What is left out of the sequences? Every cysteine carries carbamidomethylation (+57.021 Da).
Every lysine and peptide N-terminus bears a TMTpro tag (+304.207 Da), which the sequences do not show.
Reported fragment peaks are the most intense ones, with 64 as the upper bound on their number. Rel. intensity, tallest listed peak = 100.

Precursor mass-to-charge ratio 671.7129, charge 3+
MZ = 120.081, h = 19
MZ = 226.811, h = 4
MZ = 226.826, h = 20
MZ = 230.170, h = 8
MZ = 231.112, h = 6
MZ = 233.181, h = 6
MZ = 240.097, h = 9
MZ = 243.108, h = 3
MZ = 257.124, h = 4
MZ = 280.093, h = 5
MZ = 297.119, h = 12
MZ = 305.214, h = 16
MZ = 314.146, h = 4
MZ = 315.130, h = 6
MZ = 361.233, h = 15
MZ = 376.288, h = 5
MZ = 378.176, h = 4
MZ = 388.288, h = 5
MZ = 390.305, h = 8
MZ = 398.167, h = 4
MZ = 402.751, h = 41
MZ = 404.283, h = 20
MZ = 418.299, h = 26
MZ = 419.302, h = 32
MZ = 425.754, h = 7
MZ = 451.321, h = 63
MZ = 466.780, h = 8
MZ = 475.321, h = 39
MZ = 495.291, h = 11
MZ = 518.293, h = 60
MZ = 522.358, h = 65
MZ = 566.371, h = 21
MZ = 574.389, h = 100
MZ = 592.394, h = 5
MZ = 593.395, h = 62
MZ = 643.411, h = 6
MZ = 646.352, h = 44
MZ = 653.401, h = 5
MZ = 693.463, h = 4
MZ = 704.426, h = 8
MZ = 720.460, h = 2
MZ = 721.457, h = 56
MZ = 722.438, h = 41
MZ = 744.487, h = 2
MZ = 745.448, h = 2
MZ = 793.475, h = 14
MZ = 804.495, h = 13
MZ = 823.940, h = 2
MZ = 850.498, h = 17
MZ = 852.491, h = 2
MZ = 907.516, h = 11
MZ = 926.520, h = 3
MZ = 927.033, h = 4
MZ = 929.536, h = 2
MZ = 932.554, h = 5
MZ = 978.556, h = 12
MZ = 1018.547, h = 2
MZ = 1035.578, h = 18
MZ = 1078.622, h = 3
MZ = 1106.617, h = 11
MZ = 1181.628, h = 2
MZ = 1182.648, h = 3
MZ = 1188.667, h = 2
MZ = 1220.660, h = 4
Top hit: VAVFT(fo)QGANAEAAK, probability 0.80
Neutral mass: 2012.117 Da
Identified fragments:
m/z 120.081: imm. F
m/z 243.108: internal GAN
m/z 257.124: internal QGA
m/z 297.119: internal T(fo)QG-H2O
m/z 305.214: intact tag
m/z 314.146: internal GANA
m/z 315.130: internal T(fo)QG
m/z 376.288: a1
m/z 404.283: b1
m/z 451.321: y1
m/z 475.321: b2
m/z 518.293: y8(2+)
m/z 522.358: y2
m/z 574.389: b3
m/z 593.395: y3
m/z 693.463: a4
m/z 704.426: y4-H2O
m/z 721.457: b4
m/z 722.438: y4
m/z 793.475: y5
m/z 850.498: b5
m/z 907.516: y6
m/z 978.556: b6
m/z 1018.547: b7-NH3
m/z 1035.578: b7
m/z 1078.622: a8
m/z 1106.617: b8
m/z 1220.660: b9

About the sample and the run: Proteins were cut into peptides with trypsin. Instrument for these spectra: Orbitrap Fusion Lumos.